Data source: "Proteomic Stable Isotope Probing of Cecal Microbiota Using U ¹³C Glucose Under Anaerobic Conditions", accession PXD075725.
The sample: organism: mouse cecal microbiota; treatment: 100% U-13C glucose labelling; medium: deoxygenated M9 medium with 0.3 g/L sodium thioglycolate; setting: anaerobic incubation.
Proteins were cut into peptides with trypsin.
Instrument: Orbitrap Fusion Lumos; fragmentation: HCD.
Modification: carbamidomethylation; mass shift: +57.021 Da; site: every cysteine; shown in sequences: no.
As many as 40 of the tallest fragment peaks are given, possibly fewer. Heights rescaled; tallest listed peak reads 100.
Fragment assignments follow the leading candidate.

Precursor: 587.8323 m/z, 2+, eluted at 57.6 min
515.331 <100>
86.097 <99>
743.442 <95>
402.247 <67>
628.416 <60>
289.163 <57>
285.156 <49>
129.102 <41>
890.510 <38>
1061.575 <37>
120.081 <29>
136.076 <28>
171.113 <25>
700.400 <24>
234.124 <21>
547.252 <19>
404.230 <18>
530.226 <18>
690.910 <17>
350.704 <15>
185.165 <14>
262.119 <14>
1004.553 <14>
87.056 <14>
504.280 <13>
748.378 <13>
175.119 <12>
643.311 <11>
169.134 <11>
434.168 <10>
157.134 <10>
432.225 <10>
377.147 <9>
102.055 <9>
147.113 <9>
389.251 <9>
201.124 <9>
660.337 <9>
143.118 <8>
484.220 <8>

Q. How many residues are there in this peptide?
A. 11 residues in total.

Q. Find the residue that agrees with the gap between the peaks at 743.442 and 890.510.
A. Taking the difference yields 147.068, in agreement with phenylalanine (F), residue mass 147.068.

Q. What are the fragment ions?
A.
y1 +R	175.119
y3 +GG	289.163
y4 +I	402.247
y5 +I	515.331
y6 +I	628.416
y7 +D	743.442
y8 +F	890.510
y9 +N	1004.553
y10 +G	1061.575
b2 +IG	171.113
b3 +N	285.156
b4 +F	432.225
b5 +D	547.252
b6 +I	660.337
b5-17	530.226
b6-17	643.311
a2	143.118
a4	404.230
int. NF-28	234.124
int. NF	262.119
int. NFD	377.147
int. GNFD	434.168
L/I immonium	86.097
N immonium	87.056
F immonium	120.081

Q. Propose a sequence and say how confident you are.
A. IGNFDIIIGGR
Estimated confidence: confident
Another precursor seems to contribute: LREWYLSNPVDLTR (3+, m/z 587.98): y3 389.251, y4 504.280, y6 700.400, b5 748.378